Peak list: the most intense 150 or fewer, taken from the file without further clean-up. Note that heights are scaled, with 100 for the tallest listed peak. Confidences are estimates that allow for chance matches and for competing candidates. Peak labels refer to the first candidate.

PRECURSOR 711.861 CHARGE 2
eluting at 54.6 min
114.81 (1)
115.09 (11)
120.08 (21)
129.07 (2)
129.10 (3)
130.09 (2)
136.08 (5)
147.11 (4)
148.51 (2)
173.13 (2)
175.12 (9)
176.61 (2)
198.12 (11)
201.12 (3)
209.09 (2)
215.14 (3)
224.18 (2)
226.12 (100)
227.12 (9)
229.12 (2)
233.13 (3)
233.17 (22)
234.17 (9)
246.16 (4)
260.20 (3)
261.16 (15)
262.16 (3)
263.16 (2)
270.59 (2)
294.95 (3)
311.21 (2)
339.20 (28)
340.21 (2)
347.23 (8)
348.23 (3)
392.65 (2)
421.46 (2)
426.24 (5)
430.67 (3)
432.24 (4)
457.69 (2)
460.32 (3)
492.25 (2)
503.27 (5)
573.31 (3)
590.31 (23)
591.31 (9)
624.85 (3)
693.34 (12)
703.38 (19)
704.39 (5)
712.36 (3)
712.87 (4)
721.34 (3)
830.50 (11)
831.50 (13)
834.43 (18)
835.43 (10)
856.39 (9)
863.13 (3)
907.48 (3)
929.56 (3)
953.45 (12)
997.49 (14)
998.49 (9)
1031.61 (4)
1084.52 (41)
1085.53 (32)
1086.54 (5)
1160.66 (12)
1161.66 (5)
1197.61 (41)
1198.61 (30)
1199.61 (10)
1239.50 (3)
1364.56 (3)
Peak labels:
136.08 → immonium Y
173.13 → IS-CO internal
175.12 → y1
198.12 → a2
201.12 → IS internal
209.09 → b2-NH3
226.12 → b2
227.12 → b2 13C
246.16 → y2
311.21 → a3
339.20 → b3
340.21 → b3 13C
426.24 → b4
432.24 → y3
503.27 → y4
590.31 → y5
591.31 → y5 13C
703.38 → y6
704.39 → y6 13C
834.43 → y7
835.43 → y7 13C
997.49 → y8
998.49 → y8 13C
1084.52 → y9
1085.53 → y9 13C
1086.54 → y9 13C2
1197.61 → y10
1198.61 → y10 13C
1199.61 → y10 13C2
Potential peptides:
  PQISYMISAWAR: 0.99
Elemental formula: C65H99N17O17S; Monoisotopic mass: 1421.7126 Da; Neutral mass: 1421.707 Da; Stretches of unproven order: P1-Q2

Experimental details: Taxonomy: Homo sapiens. Fragment ions were generated by HCD.